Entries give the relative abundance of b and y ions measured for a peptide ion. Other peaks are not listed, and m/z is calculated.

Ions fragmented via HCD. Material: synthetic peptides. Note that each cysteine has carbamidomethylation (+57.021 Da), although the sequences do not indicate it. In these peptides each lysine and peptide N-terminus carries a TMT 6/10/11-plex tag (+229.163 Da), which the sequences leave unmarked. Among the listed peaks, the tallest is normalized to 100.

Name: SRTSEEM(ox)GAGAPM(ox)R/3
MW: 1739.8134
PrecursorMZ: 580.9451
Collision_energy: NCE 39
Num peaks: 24
175.119 100 y1+
210.107 3 y3++
237.155 21 b2++
245.626 1 y4++
287.679 10 b3++
317.202 28 b1+
322.154 1 y2+
331.195 9 b4++
395.716 55 b5++
419.207 13 y3+
460.238 87 b6++
473.303 2 b2+
490.244 3 y4+
533.755 11 b7++
547.266 20 y5+
562.266 17 b8++
597.785 14 b9++
618.303 6 y6+
626.295 48 b10++
661.814 45 b11++
675.324 14 y7+
710.340 1 b12++
790.426 3 b5+
919.468 6 b6+

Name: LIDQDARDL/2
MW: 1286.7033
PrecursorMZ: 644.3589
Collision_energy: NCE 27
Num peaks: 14
247.129 2 y2+
343.254 10 b1+
456.338 6 b2+
474.267 100 y4+
521.298 10 b7++
571.365 36 b3+
578.812 36 b8++
589.294 2 y5+
699.424 2 b4+
717.353 24 y6+
814.451 75 b5+
832.380 5 y7+
885.488 3 b6+
945.464 5 y8+

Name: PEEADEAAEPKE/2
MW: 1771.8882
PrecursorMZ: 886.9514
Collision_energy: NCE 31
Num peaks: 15
327.223 3 b1+
456.266 51 b2+
585.308 55 b3+
602.371 6 y3+
656.345 26 b4+
771.372 100 b5+
802.451 27 y5+
873.488 38 y6+
900.415 48 b6+
971.452 33 b7+
1002.531 49 y7+
1117.557 16 y8+
1188.595 16 y9+
1317.637 10 y10+
1446.680 4 y11+

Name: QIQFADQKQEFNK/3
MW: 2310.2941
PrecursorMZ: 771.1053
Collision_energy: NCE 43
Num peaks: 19
120.081 6 immonium F
358.229 100 b1+
376.276 20 y1+
471.313 25 b2+
490.319 12 y2+
599.371 22 b3+
626.377 2 y6++
637.387 10 y3+
690.406 4 y7++
709.414 1 b8++
746.440 7 b4+
766.430 6 y4+
773.443 1 b9++
817.477 4 b5+
837.964 1 b10++
894.488 4 y5+
932.504 12 b6+
977.544 1 y12++
1060.562 3 b7+

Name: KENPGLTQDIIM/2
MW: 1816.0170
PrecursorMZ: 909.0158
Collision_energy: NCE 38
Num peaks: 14
150.058 1 y1+
263.142 3 y2+
549.340 17 b6++
587.428 5 b1+
599.863 9 b7++
663.893 7 b8++
716.471 5 b2+
721.406 100 b9++
777.948 6 b10++
830.514 15 b3+
984.588 4 b5+
1097.672 4 b6+
1198.720 1 b7+
1441.805 3 b9+

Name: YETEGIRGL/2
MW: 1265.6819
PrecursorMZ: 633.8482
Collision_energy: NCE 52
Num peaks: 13
132.102 27 y1+
189.123 11 y2+
345.224 24 y3+
373.214 10 y7++
393.234 76 b1+
458.309 6 y4+
515.330 34 y5+
522.276 100 b2+
623.324 51 b3+
644.373 5 y6+
745.420 8 y7+
752.366 41 b4+
809.388 35 b5+

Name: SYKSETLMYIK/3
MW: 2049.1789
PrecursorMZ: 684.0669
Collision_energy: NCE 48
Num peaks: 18
317.202 48 b1+
376.276 100 y1+
419.265 8 b3++
448.777 8 y5++
462.781 11 b4++
480.266 26 b2+
489.360 40 y2+
527.303 71 b5++
563.823 47 y7++
577.827 68 b6++
634.369 27 b7++
652.423 23 y3+
699.889 7 b8++
783.464 12 y4+
837.523 5 b3+
924.555 3 b4+
1053.598 7 b5+
1154.646 8 b6+

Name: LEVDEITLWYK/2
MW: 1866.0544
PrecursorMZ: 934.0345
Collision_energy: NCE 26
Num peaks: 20
343.254 43 b1+
376.276 68 y1+
472.297 51 b2+
539.339 72 y2+
571.365 34 b3+
686.392 100 b4+
725.418 70 y3+
815.435 42 b5+
838.502 26 y4+
928.519 50 b6+
939.550 57 y5+
1029.567 32 b7+
1052.634 23 y6+
1142.651 50 b8+
1181.677 63 y7+
1296.704 29 y8+
1328.730 36 b9+
1395.772 25 y9+
1491.793 19 b10+
1524.815 22 y10+

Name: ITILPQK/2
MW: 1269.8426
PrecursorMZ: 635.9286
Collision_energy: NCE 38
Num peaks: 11
343.254 48 b1+
376.276 36 y1+
444.302 44 b2+
504.334 7 y2+
557.386 42 b3+
601.387 100 y3+
670.470 35 b4+
714.471 19 y4+
827.555 4 y5+
895.581 1 b6+
928.603 11 y6+

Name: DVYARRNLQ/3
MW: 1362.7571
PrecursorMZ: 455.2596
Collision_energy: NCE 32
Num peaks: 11
343.706 2 y5++
345.197 41 b1+
379.225 4 y6++
417.737 22 b5++
444.266 73 b2+
460.757 21 y7++
510.291 100 y8++
530.305 43 y4+
607.329 50 b3+
609.351 3 b8++
678.366 18 b4+